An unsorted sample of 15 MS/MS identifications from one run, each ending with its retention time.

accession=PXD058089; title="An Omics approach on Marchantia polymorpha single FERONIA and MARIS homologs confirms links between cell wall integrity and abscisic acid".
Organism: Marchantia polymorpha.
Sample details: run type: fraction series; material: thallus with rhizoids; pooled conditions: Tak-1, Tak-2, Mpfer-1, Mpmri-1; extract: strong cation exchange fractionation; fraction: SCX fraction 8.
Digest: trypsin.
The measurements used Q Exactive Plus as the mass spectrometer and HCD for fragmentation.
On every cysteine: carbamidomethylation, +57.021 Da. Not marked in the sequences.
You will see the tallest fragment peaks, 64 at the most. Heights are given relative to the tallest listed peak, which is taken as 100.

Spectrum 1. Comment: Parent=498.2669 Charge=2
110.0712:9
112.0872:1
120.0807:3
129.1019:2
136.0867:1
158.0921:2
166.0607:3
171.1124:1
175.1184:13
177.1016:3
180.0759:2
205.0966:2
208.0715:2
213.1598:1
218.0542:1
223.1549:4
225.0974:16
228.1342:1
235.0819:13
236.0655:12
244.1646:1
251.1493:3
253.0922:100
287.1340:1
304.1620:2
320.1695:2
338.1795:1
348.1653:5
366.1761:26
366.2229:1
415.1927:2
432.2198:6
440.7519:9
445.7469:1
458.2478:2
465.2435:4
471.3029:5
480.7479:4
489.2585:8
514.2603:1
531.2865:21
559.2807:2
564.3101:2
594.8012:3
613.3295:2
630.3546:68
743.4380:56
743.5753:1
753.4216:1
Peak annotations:
ion	m/z
y1	175.1184
y2	304.1620
y3	432.2198
y4	531.2865
y5	630.3546
y6	743.4380
y7++	440.7519
b2	253.0922
b3	366.1761
b4	465.2435
b5	564.3101
y1-NH3	158.0921
y2-NH3	287.1340
y3-NH3	415.1927
y4-NH3	514.2603
y5-NH3	613.3295
b2-H2O	235.0819
b3-H2O	348.1653
a2	225.0974
a3	338.1795
p-H2O++	489.2585
int. IV	213.1598
int. HI-CO	223.1549
int. VQ	228.1342
int. HI	251.1493
immonium H	110.0712
immonium R-NH3	112.0872
Ranking: {"DHIVVQER": "confident, 99%"}
Retention time: 19.6 min

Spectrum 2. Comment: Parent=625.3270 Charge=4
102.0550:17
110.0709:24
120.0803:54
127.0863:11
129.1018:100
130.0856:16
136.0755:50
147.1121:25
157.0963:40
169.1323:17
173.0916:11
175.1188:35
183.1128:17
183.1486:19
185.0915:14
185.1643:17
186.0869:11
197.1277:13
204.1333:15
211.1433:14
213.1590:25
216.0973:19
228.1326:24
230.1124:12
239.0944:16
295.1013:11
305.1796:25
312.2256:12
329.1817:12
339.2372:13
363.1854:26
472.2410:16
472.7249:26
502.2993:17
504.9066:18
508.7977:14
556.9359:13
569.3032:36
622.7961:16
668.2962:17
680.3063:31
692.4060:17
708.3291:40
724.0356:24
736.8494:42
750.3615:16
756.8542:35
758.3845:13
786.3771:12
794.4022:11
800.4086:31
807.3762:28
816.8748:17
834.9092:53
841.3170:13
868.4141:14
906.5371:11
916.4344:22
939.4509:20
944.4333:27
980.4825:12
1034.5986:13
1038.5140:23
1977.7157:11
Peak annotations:
ion	m/z
y1	147.1121
y2	204.1333
y3	305.1796
y8	750.3615
y9	807.3762
y10	944.4333
y10++	472.7249
y13++	622.7961
y14++	680.3063
y15++	736.8494
y16++	786.3771
y17++	834.9092
y17+++	556.9359
y18++	916.4344
y19++	980.4825
y21+++	724.0356
y24+++	800.4086
b2	157.0963
b3	228.1326
b4	329.1817
y1-NH3	130.0856
y5-H2O++	230.1124
a2	129.1018
int. PV-CO	169.1323
int. AT	173.0916
int. PI-CO	183.1486
int. VI-CO	185.1643
int. PV	197.1277
int. PI	211.1433
int. VI	213.1590
int. PIK	339.2372
int. PIKY	502.2993
immonium H	110.0709
immonium Y	136.0755
Ranking: {"VGATPIKYPVIDNSVHGSVSGDTGK": "confident, 99%"}
Retention time: 64.4 min

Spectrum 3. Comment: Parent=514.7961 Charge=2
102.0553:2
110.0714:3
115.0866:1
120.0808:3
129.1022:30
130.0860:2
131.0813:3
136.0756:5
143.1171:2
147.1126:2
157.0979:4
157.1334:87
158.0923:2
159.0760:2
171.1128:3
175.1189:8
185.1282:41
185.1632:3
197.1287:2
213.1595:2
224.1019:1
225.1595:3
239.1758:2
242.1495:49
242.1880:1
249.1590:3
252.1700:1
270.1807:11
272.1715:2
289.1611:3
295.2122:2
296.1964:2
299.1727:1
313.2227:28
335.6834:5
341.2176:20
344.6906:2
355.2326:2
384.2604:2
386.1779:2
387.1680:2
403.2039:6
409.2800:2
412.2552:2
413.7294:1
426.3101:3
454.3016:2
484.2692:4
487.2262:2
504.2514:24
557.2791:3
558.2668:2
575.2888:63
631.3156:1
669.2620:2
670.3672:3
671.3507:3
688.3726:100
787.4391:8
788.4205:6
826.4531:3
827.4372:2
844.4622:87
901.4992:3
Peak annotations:
ion	m/z
y1	175.1189
y3	289.1611
y4	403.2039
y5	504.2514
y6	575.2888
y7	688.3726
y7++	344.6906
y8	787.4391
y9	844.4622
b2	185.1282
b3	242.1495
b4	341.2176
b5	454.3016
y1-NH3	158.0923
y4-NH3	386.1779
y5-NH3	487.2262
y6-H2O	557.2791
y6-NH3	558.2668
y7-H2O	670.3672
y7-NH3	671.3507
y7-H2O++	335.6834
y9-H2O	826.4531
y9-NH3	827.4372
y9-H2O++	413.7294
a2	157.1334
a4	313.2227
a5	426.3101
int. GV-CO	129.1022
int. IG-CO	143.1171
int. GV	157.0979
int. IG	171.1128
int. VL-CO	185.1632
int. VL	213.1595
int. IGV	270.1807
Ranking: {"AIGVLATNGGR": "confident, 99%"}
Retention time: 42.7 min

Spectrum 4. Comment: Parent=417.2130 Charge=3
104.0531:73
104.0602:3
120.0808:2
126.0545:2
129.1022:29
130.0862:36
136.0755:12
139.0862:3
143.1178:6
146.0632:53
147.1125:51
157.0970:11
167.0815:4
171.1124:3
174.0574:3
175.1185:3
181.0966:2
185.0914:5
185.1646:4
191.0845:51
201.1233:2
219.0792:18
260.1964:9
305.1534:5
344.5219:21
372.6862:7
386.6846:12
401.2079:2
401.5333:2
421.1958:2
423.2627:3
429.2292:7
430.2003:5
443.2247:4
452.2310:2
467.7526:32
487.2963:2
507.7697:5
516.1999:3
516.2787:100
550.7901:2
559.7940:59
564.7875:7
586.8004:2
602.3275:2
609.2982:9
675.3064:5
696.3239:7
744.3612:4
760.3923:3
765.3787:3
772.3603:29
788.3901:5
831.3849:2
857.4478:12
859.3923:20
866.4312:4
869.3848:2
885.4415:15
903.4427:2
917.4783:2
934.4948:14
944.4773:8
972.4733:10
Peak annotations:
ion	m/z
y1	147.1125
y2	260.1964
y3	423.2627
y7	934.4948
y7++	467.7526
y8++	516.2787
y8+++	344.5219
y9++	559.7940
b2	219.0792
y1-H2O	129.1022
y1-NH3	130.0862
y7-NH3	917.4783
y8-NH3++	507.7697
y9-H2O++	550.7901
a2	191.0845
int. SP-CO	157.0970
int. SP-H2O	167.0815
int. SP	185.0914
int. PPREE	609.2982
int. PREEY	675.3064
int. PPREEY	772.3603
int. PREEYI	788.3901
immonium M	104.0531
immonium Y	136.0755
Ranking: {"MSPPREEYIK": "confident, 99%"}
Retention time: 40.0 min

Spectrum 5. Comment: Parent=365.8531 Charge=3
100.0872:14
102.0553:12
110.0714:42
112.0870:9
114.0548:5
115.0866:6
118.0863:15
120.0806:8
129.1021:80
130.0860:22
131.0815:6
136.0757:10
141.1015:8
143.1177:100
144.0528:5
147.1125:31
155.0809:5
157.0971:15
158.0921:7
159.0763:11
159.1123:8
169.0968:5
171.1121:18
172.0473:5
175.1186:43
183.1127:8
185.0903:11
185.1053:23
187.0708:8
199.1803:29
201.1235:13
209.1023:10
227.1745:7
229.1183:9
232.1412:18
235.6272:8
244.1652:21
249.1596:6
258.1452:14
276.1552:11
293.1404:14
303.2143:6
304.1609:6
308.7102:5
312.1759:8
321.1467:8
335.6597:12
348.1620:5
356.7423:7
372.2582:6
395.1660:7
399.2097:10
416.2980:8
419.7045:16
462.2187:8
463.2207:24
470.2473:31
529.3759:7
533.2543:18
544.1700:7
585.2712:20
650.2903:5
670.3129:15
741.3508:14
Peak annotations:
ion	m/z
y1	147.1125
y2	276.1552
y4	462.2187
y5	533.2543
y6	670.3129
y6++	335.6597
y7	741.3508
y8++	419.7045
y9++	463.2207
b2	171.1121
b3	258.1452
y1-H2O	129.1021
y1-NH3	130.0860
a2	143.1177
int. HAGE	395.1660
immonium E	102.0553
immonium H	110.0714
Ranking: {"GLSPAHAGEEK": "confident, 99%"}
Retention time: 13.2 min

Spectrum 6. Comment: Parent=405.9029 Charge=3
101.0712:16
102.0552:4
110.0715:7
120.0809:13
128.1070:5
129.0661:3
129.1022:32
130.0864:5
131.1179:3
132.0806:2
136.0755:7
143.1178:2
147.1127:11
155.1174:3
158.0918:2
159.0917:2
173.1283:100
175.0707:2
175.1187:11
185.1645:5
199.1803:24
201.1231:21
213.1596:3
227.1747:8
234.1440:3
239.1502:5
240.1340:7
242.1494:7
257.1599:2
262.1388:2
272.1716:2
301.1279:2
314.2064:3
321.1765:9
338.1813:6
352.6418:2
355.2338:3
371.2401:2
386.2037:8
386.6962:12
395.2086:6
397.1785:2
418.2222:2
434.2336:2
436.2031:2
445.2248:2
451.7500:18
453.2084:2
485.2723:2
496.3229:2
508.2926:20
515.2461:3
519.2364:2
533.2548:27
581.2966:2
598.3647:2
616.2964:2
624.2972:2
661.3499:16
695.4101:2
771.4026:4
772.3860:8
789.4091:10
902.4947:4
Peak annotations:
ion	m/z
y1	147.1127
y2	234.1440
y3	321.1765
y4	436.2031
y5	533.2548
y6	661.3499
y7	789.4091
y7++	395.2086
y8	902.4947
y8++	451.7500
y9++	508.2926
b2	201.1231
b3	314.2064
y1-H2O	129.1022
y1-NH3	130.0864
y5-H2O	515.2461
y7-H2O	771.4026
y7-NH3	772.3860
y7-H2O++	386.2037
y7-NH3++	386.6962
a2	173.1283
int. SS	175.0707
int. VL-CO	185.1645
int. LL-CO	199.1803
int. VL	213.1596
int. LL	227.1747
int. LQ	242.1494
int. QK	257.1599
int. LLQ	355.2338
immonium Q	101.0712
Ranking: {"TVLLQKPDSSK": "confident, 99%"}
Retention time: 30.2 min

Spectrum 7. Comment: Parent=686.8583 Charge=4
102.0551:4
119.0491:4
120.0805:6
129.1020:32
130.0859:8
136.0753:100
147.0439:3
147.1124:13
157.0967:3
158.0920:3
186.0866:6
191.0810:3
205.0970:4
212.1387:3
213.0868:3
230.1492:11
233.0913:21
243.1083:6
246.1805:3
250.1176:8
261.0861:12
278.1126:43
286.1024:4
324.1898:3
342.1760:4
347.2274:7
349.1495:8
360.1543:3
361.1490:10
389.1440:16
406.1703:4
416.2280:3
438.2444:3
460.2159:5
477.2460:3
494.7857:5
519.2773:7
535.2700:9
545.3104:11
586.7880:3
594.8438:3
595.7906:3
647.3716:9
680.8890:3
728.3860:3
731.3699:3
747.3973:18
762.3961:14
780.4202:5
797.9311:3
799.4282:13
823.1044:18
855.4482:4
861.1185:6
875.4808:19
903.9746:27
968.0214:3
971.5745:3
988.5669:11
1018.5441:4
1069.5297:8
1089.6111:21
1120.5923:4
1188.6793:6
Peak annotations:
ion	m/z
y1	147.1124
y2	246.1805
y3	347.2274
y5	519.2773
y6	647.3716
y6++	324.1898
y7	762.3961
y8	875.4808
y8++	438.2444
y9	988.5669
y9++	494.7857
y10	1089.6111
y10++	545.3104
y11	1188.6793
y11++	594.8438
y13++	680.8890
y15++	797.9311
y16++	855.4482
y17++	903.9746
y18++	968.0214
y19++	1018.5441
y20+++	728.3860
y21++	1120.5923
y21+++	747.3973
y22+++	780.4202
y23+++	799.4282
y24+++	823.1044
y25+++	861.1185
b2	278.1126
b3	349.1495
b4	406.1703
y1-H2O	129.1020
y1-NH3	130.0859
b2-NH3	261.0861
b4-NH3	389.1440
a2	250.1176
int. GV	157.0967
int. NA-CO	158.0920
int. NA	186.0866
int. GF	205.0970
int. TK-H2O	212.1387
int. PD	213.0868
int. TK	230.1492
int. NAG	243.1083
int. NAGV	342.1760
int. PDF	360.1543
immonium F	120.0805
immonium Y	136.0753
Ranking: {"YNAGVGFTKPDFSTAVTLIDKGDTVK": "confident, 99%"}
Retention time: 84.1 min

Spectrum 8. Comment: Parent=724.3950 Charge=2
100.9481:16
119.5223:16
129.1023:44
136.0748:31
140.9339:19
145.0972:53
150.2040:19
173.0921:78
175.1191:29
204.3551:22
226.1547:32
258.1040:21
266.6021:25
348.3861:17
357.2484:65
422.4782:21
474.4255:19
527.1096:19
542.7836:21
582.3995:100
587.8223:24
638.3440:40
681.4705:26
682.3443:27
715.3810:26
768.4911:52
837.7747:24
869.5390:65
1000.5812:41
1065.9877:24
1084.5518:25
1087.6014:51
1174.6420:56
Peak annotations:
ion	m/z
y3	357.2484
y5	582.3995
y6	681.4705
y7	768.4911
y8	869.5390
y9	1000.5812
y10	1087.6014
y11	1174.6420
y11++	587.8223
y12++	638.3440
b2	173.0921
y1-H2O	129.1023
a2	145.0972
p-H2O++	715.3810
int. PK	226.1547
Ranking: {"TATSSMTSVPKPLK": "confident, 99%"}
Retention time: 44.4 min

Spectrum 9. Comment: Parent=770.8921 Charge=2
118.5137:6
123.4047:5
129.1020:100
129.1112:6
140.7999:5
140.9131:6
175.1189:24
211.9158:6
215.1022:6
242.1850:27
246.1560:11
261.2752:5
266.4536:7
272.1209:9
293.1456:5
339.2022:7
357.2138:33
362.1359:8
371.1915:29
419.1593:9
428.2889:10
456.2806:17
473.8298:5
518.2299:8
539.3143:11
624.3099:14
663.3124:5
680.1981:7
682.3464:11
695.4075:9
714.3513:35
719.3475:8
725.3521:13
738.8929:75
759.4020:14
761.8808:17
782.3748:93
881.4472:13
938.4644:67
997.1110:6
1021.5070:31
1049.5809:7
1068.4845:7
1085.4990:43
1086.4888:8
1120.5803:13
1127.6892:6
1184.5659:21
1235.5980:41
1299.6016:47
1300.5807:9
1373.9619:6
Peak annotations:
ion	m/z
y1	175.1189
y2	246.1560
y5	624.3099
y6	725.3521
y7	782.3748
y8	881.4472
y9	938.4644
y10	1085.4990
y11	1184.5659
y12	1299.6016
y13++	714.3513
b2	242.1850
b3	357.2138
b4	456.2806
b7	759.4020
y10-CH4SO	1021.5070
y10-NH3	1068.4845
y12-CH4SO	1235.5980
y13-CH4SO++	682.3464
b3-H2O	339.2022
b5-CH4SO	539.3143
b7-CH4SO	695.4075
a4	428.2889
p-CH4SO++	738.8929
p-H2O++	761.8808
int. DV	215.1022
int. DVM(+15.99)	362.1359
int. DVM(+15.99)G	419.1593
Ranking: {"LKDVM(+15.99)GVGTSYQAR": "confident, 99%"}
Retention time: 37.7 min

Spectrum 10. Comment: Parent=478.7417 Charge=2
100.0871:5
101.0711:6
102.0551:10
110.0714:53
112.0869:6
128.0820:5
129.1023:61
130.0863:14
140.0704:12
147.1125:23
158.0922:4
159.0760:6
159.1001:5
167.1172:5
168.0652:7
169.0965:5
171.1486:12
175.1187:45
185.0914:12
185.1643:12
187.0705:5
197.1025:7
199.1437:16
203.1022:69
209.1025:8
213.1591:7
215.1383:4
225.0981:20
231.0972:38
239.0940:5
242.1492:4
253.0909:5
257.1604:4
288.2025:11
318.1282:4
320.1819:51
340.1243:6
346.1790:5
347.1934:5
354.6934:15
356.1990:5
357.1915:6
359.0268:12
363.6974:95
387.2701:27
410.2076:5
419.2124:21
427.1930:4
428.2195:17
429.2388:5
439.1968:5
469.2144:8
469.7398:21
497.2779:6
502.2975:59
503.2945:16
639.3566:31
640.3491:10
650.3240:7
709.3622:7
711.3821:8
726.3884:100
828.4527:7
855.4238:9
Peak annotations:
ion	m/z
y1	175.1187
y2	288.2025
y3	387.2701
y4	502.2975
y5	639.3566
y5++	320.1819
y6	726.3884
y6++	363.6974
y7	855.4238
y7++	428.2195
b2	231.0972
b3	318.1282
y1-NH3	158.0922
y6-NH3	709.3622
y6-H2O++	354.6934
y7-H2O++	419.2124
a2	203.1022
p-H2O++	469.7398
int. VL-CO	185.1643
int. SH-CO	197.1025
int. VL	213.1591
int. SH	225.0981
int. HD	253.0909
int. SHD	340.1243
immonium E	102.0551
immonium H	110.0714
immonium R-NH3	112.0869
Ranking: {"TESHDVLR": "confident, 99%"}
Retention time: 12.7 min

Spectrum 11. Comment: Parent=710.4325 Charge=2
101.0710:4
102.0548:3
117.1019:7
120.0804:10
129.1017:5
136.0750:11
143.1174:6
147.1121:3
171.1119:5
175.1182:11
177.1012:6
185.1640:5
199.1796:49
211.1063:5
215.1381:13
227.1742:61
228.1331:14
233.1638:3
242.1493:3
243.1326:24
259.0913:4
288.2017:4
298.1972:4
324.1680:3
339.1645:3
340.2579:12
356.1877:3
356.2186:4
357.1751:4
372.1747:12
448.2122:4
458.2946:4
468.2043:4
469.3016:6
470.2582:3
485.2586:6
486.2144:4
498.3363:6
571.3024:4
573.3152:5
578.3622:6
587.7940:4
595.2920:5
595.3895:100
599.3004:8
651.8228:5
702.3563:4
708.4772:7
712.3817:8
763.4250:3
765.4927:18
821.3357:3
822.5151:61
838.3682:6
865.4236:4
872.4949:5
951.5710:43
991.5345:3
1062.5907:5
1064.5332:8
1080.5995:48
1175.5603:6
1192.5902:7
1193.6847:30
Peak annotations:
ion	m/z
y1	175.1182
y2	288.2017
y4	498.3363
y5	595.3895
y6	708.4772
y7	765.4927
y8	822.5151
y10	1080.5995
y11	1193.6847
b2	227.1742
b3	340.2579
b4	469.3016
b7	712.3817
y5-NH3	578.3622
y10-H2O	1062.5907
a2	199.1796
int. GL-CO	143.1174
int. GL	171.1119
int. IE-CO	215.1381
int. GGL	228.1331
int. IE	243.1326
int. EE	259.0913
int. IIE	356.2186
int. EGGL	357.1751
int. IEE	372.1747
int. IIEE	485.2586
immonium E	102.0548
Ranking: {"LIIEEGGLPPLLR": "confident, 99%"}
Retention time: 88.8 min

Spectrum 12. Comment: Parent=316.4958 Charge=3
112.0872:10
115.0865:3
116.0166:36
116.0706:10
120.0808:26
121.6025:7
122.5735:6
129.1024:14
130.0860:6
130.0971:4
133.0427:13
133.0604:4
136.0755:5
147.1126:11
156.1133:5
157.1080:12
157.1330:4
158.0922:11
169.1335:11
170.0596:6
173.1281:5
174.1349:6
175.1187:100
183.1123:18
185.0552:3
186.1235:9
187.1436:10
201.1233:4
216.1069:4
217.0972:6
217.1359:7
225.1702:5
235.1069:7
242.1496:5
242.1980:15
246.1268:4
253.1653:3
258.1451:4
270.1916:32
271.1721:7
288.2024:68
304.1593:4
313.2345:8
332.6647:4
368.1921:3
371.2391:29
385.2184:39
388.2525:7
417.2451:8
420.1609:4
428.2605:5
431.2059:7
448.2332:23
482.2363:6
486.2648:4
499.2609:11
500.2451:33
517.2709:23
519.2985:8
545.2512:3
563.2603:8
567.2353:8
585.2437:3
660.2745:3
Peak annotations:
ion	m/z
y1	175.1187
y2	288.2024
y3	448.2332
y4	563.2603
b2	270.1916
b3	385.2184
b4	500.2451
b5	660.2745
y1-H2O	157.1080
y1-NH3	158.0922
y3-NH3	431.2059
y3-NH3++	216.1069
y4-H2O	545.2512
b2-NH3	253.1653
b3-NH3	368.1921
b4-H2O	482.2363
a2	242.1980
immonium R-NH3	112.0872
immonium C(cam)	133.0427
Ranking: {"RLDDCLR": "confident, 99%"}
Retention time: 25.7 min

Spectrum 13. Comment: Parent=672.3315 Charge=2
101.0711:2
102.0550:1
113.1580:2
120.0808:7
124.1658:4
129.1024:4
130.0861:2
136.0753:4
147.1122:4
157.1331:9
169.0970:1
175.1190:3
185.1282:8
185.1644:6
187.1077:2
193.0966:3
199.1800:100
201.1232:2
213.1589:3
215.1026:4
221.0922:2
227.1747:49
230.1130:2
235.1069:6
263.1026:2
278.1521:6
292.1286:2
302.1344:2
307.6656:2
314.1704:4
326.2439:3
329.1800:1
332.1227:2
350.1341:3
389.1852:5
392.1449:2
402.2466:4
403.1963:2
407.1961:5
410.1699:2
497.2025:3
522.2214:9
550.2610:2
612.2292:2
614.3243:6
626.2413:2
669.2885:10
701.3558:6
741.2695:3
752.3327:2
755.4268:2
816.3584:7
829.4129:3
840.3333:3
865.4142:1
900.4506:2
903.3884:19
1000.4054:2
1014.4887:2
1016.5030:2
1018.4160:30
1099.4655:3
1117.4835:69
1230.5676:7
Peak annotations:
ion	m/z
y1	147.1122
y2	278.1521
y3	407.1961
y4	522.2214
y5	669.2885
y6	816.3584
y7	903.3884
y8	1018.4160
y9	1117.4835
y10	1230.5676
b2	227.1747
b3	326.2439
y1-H2O	129.1024
y1-NH3	130.0861
y3-H2O	389.1852
y8-H2O	1000.4054
y9-H2O	1099.4655
a2	199.1800
int. IV-CO	185.1644
int. VD-CO	187.1077
int. IV	213.1589
int. VD	215.1026
int. SF	235.1069
int. FD	263.1026
int. VDS	302.1344
int. DSF-H2O	332.1227
int. DSF	350.1341
int. FDE	392.1449
int. FFD	410.1699
int. DSFF	497.2025
immonium E	102.0550
immonium F	120.0808
Ranking: {"IIVDSFFDEMK": "confident, 99%"}
Retention time: 87.8 min

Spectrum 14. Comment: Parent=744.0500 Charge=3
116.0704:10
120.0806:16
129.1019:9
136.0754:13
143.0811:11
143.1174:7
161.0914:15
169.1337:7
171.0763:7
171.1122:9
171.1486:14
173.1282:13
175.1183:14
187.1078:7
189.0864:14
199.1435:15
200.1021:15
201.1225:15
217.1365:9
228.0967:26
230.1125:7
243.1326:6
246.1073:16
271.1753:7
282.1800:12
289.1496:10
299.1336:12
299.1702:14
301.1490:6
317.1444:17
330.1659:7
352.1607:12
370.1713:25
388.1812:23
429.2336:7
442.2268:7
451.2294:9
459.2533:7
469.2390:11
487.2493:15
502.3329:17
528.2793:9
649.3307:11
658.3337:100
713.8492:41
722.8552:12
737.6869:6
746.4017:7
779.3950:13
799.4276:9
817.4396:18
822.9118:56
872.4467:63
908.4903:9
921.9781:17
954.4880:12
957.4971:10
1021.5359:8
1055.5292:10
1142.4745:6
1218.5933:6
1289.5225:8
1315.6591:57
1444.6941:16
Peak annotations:
ion	m/z
y1	175.1183
y4	502.3329
y6	746.4017
y7	817.4396
y8	954.4880
y9++	528.2793
y11	1315.6591
y11++	658.3337
y12	1444.6941
y12++	722.8552
y13++	779.3950
y14++	822.9118
y15++	872.4467
y16++	921.9781
y17++	957.4971
y19++	1021.5359
b2	189.0864
b3	246.1073
b4	317.1444
b5	388.1812
b6	487.2493
y7-H2O	799.4276
y11-H2O++	649.3307
y12-H2O++	713.8492
b2-H2O	171.0763
b3-H2O	228.0967
b4-H2O	299.1336
b5-H2O	370.1713
b6-H2O	469.2390
a2	161.0914
a4	289.1496
a6	459.2533
int. AA	143.0811
int. AV-CO	143.1174
int. AV	171.1122
int. VV-CO	171.1486
int. SI-CO	173.1282
int. VS	187.1078
int. VV	199.1435
int. GAA	200.1021
int. SI	201.1225
int. TGA	230.1125
int. IE	243.1326
int. GAAV	299.1702
int. TGAA	301.1490
int. SIE	330.1659
int. VSIE	429.2336
immonium Y	136.0754
Ranking: {"STGAAVVSIEPYTHAEDILTR": "confident, 99%"}
Retention time: 81.5 min

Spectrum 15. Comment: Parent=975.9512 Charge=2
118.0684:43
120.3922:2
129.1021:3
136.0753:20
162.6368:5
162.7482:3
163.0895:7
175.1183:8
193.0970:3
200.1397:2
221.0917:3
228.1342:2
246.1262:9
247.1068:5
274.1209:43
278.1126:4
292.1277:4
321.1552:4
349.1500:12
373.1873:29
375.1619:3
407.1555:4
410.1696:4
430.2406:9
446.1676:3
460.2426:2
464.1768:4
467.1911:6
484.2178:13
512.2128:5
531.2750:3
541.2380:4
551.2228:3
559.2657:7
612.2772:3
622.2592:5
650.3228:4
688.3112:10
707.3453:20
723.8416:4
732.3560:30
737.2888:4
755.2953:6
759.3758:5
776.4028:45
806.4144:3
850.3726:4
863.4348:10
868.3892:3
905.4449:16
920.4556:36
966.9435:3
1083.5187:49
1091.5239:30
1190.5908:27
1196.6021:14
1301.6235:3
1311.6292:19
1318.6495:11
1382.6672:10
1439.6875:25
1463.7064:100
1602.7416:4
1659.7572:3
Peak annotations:
ion	m/z
y1	175.1183
y4	430.2406
y6	650.3228
y7	707.3453
y8	806.4144
y9	863.4348
y10	920.4556
y11	1083.5187
y12	1196.6021
y13	1311.6292
y14	1382.6672
y15	1439.6875
y16	1602.7416
y17	1659.7572
b3	292.1277
b4	349.1500
b5	512.2128
b8	755.2953
b9	868.3892
b3-H2O	274.1209
b6-H2O	551.2228
b7-H2O	622.2592
b8-H2O	737.2888
b9-H2O	850.3726
a4	321.1552
a5	484.2178
p-H2O++	966.9435
int. GY-CO	193.0970
int. GY	221.0917
int. GYG	278.1126
int. YGAD	407.1555
immonium Y	136.0753
Ranking: {"AGYGYGADIYGGVGGYGPTR": "confident, 99%"}
Retention time: 76.6 min